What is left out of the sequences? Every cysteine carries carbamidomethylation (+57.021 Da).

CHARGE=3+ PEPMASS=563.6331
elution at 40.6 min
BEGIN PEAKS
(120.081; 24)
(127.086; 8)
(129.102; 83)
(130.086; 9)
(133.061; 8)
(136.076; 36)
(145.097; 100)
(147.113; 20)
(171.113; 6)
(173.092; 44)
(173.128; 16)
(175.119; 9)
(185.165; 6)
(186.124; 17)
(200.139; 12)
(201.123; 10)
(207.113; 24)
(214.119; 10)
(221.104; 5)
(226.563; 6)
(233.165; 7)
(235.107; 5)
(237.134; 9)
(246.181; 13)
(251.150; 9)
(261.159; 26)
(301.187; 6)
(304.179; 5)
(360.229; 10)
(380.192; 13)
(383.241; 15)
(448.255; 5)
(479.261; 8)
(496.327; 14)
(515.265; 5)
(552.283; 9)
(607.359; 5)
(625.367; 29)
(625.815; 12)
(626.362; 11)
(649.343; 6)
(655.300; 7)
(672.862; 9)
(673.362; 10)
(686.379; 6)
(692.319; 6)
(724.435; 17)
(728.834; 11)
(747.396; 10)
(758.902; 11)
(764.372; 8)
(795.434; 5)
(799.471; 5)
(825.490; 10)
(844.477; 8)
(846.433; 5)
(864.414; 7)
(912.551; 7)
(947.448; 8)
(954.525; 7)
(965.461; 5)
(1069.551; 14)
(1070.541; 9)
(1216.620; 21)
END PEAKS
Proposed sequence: TATAKFDETVELHVK, 0.99
Modified residues: none | Error: -0.4 ppm | Share of listed intensity explained: 64% | Bond coverage: 12 of 14 | Residues whose order the peaks leave open: T1-A2, T3-A4
Peak annotations:
a2 145.10
y1-H2O 129.10
b2 173.09
y5 625.37
imm. F 120.08
y10 1216.62
y1 147.11
y6 724.44
internal TV-CO 173.13
y3 383.24
y9 1069.55
y4 496.33
internal ELH 380.19
y2 246.18
internal AK 200.14
y13++ 758.90
internal TV 201.12
y7 825.49
y11++ isotope 673.36
y11++ 672.86
y1-NH3 130.09
internal HV 237.13
internal LH 251.15
internal VELH 479.26
b9-H2O 947.45
b8 864.41
y8 954.53
internal TAK 301.19
internal TAKF 448.26
y5-H2O++ 304.18
b9 965.46
y5-H2O 607.36

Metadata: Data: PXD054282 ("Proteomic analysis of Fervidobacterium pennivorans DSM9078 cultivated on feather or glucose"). Material from Fervidobacterium pennivorans DSM 9078 was analysed. Conditions of this sample: strain: DSM 9078; genome: CP003260. The digesting enzyme was trypsin. The spectra were recorded on Orbitrap Exploris 480.